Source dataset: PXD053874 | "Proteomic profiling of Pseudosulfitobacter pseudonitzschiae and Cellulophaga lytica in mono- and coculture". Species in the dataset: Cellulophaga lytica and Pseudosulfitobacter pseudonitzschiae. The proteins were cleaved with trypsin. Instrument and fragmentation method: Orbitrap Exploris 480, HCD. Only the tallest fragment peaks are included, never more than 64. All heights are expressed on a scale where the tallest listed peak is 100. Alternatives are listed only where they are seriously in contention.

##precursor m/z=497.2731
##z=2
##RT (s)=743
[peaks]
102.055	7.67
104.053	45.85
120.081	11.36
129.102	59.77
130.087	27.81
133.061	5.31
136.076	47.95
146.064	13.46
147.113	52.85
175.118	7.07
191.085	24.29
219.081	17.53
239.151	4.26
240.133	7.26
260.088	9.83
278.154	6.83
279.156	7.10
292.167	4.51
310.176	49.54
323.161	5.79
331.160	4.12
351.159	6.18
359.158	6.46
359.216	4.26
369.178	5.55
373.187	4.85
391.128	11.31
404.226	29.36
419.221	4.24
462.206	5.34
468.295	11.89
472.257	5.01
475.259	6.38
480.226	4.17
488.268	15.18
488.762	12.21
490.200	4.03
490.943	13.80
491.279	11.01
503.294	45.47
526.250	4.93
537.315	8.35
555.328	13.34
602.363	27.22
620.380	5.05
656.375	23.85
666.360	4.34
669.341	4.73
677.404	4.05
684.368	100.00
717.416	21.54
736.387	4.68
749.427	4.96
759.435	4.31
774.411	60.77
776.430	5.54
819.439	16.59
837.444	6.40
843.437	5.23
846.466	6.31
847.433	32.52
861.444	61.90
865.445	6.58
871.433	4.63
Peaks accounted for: {"y1 +K": 147.113, "y2 +Y": 310.176, "y4 +SE": 526.250, "y6 +PL": 736.387, "y7 +T": 837.444, "y7++": 419.221, "b4": 468.295, "b5 +S": 555.328, "b6 +E": 684.368, "b7 +Y": 847.433, "y1-H2O": 129.102, "y1-NH3": 130.087, "y2-H2O": 292.167, "b5-H2O": 537.315, "b6-H2O": 666.360, "a6": 656.375, "a7": 819.439, "prec-H2O++": 488.268, "prec-NH3++": 488.762, "immonium E": 102.055, "immonium Y": 136.076}
Candidate sequences:
1) RTPLSEYK - 0.99
Molecular formula: C44H72N12O14
Theoretical neutral mass: 992.5291 Da
Backbone bonds with an ion: 6 of 7
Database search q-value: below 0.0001
Source protein: DNA gyrase subunit A (gyrA, F0RHG5)
Position in protein: 514-521
Taxon: Cellulophaga lytica
Neutral mass: 992.532 Da
Order not shown by the fragments: P3-L4
Probably mixed in: MSGDVVSAAR/2 at m/z 496.74, with y1 175.118, b2 219.081, b4 391.128, y4 404.226, b5 490.200, y5 503.294, y6 602.363, y8 774.411, y9 861.444